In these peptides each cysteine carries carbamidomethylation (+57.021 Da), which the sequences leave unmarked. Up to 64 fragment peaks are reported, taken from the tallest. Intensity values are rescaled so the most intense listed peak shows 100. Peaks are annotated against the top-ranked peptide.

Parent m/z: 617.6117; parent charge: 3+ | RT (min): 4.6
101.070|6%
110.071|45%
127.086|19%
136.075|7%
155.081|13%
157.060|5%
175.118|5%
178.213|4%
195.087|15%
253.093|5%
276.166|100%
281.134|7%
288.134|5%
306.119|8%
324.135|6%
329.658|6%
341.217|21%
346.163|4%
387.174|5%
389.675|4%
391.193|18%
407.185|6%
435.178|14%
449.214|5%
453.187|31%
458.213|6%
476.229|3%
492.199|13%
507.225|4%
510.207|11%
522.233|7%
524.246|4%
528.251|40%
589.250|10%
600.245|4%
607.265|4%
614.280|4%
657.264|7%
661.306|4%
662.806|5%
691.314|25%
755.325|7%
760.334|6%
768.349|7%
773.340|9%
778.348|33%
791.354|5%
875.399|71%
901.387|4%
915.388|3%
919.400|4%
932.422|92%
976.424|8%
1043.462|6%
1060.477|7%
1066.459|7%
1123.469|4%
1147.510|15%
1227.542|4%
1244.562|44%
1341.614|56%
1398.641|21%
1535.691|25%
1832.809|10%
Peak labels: y1 175.12; y2 276.17; y3 391.19; y4 528.25; y5 691.31; y5^2+ 346.16; y6 778.35; y6^2+ 389.68; y7 875.40; y8 932.42; y9 1060.48; y10 1147.51; y11 1244.56; y12 1341.61; y13 1398.64; y14 1535.69; y14^2+ 768.35; b3 453.19; b4 510.21; b5 607.27; b8 919.40; b9 976.42; y6-18 760.33; y8-17 915.39; y9-17^2+ 522.23; y11-17 1227.54; b3-18 435.18; b4-18 492.20; b5-18 589.25; b7-18 773.34; b7-18^2+ 387.17; b8-18 901.39; a2 288.13; int. GP-28 127.09; int. GP 155.08; int. HG 195.09; int. HD 253.09; immonium Q 101.07; immonium H 110.07; immonium Y 136.08
Likeliest peptide: EWHGPPSQGPSYHDTR - 0.99
Modifications: none | Elemental formula: C81H111N25O26 | Calculated mass: 1849.8132 Da | Intensity explained: 84% | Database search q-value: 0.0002

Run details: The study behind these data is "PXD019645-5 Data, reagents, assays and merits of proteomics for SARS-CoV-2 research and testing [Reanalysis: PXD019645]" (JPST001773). Digestion of the proteins employed trypsin. Tandem mass spectra were obtained on Orbitrap Fusion Lumos.